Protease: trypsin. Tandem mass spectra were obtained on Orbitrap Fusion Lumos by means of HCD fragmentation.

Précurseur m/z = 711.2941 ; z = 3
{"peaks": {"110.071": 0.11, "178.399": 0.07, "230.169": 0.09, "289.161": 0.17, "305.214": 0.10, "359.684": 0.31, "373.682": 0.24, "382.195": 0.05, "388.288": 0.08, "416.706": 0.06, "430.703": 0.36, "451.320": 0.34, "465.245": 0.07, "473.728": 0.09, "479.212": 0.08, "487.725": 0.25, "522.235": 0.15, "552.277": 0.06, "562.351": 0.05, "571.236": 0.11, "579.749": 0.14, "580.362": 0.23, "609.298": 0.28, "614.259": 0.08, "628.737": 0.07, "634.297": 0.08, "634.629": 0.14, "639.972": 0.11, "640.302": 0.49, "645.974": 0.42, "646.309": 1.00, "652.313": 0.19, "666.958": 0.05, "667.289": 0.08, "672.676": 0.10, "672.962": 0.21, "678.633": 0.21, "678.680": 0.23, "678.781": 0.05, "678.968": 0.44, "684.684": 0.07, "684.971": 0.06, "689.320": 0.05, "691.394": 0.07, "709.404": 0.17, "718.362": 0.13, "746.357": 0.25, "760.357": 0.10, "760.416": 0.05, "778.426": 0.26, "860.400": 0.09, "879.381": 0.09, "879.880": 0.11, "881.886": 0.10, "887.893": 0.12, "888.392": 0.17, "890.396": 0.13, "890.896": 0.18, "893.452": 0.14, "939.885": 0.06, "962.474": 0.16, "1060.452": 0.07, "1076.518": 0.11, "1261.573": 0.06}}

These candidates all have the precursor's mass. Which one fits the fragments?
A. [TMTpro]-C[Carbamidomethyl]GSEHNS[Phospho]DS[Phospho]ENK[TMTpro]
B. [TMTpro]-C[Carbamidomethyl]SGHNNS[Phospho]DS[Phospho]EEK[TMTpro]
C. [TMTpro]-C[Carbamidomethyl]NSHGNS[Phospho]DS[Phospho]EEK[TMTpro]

[TMTpro]-C[Carbamidomethyl]SGHNNS[Phospho]DS[Phospho]EEK[TMTpro], candidate B. Count of matched b and y ions: 3 for A, 12 for B and 8 for C.

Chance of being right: 0.99
Matched peaks:
mz,ion
110.071,immonium H
305.214,cleaved tag
373.682,b4 2+
430.703,b5 2+
451.320,y1
465.245,b1
479.212,b6-NH3 2+
487.725,b6 2+
522.235,b7-H3PO4 2+
552.277,b2
562.351,y2-H2O
579.749,b8-H3PO4 2+
580.362,y2
609.298,b3
628.737,b8 2+
678.633,precursor-H3PO4 3+
678.968,precursor-H3PO4 3+ 13C
691.394,y3-H2O
709.404,y3
718.362,a4
746.357,b4
778.426,y4-H3PO4
860.400,b5
893.452,y5-H3PO4
1060.452,y6-H3PO4